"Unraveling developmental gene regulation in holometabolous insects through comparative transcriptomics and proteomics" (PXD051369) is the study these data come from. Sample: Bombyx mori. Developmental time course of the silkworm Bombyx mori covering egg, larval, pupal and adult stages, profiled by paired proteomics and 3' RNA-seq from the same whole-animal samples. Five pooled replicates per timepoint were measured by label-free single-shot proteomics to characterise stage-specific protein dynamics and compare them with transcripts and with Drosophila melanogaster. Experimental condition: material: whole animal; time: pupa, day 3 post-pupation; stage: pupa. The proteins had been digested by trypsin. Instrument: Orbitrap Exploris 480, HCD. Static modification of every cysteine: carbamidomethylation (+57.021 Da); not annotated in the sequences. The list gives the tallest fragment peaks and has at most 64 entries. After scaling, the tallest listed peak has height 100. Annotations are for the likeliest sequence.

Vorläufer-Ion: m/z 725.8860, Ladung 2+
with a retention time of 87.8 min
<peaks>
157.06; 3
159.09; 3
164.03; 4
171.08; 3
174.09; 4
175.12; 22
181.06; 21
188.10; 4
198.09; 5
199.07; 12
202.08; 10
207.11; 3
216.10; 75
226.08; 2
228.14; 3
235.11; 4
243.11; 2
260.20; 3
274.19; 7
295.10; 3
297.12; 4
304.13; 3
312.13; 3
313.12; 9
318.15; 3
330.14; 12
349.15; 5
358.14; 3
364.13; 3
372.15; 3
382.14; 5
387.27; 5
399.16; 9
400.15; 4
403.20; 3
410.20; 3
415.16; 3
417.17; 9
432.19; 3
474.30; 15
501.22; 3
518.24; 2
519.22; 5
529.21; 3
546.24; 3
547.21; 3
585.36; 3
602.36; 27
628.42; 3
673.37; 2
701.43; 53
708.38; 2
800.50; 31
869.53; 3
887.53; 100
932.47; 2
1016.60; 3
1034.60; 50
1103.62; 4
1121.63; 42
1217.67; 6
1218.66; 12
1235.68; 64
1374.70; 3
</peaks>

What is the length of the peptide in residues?
Residue count: 13.

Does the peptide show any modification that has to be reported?
No, there is none to report.

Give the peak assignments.
175.12 y1 | 274.19 y2 | 387.27 y3 | 474.30 y4 | 602.36 y5 | 701.43 y6 | 800.50 y7 | 887.53 y8 | 1034.60 y9 | 1121.63 y10 | 1235.68 y11 | 216.10 b2 | 330.14 b3 | 417.17 b4 | 869.53 y8-18 | 1016.60 y9-18 | 1103.62 y10-18 | 1217.67 y11-18 | 1218.66 y11-17 | 673.37 y12-18^2 | 198.09 b2-18 | 199.07 b2-17 | 312.13 b3-18 | 313.12 b3-17 | 399.16 b4-18 | 400.15 b4-17 | 546.24 b5-18 | 188.10 a2 | 174.09 internal NS-28 | 202.08 internal NS | 207.11 internal SF-28 | 228.14 internal VQ | 235.11 internal SF | 243.11 internal QN | 349.15 internal NSF

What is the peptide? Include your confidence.
SQNSFSVVQSIVR
Match probability: 99%

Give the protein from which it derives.
Apolipoprotein D (692624, A0A8R2GCQ3), residues 2758 to 2770; the same sequence is also encoded elsewhere (other genes: 2).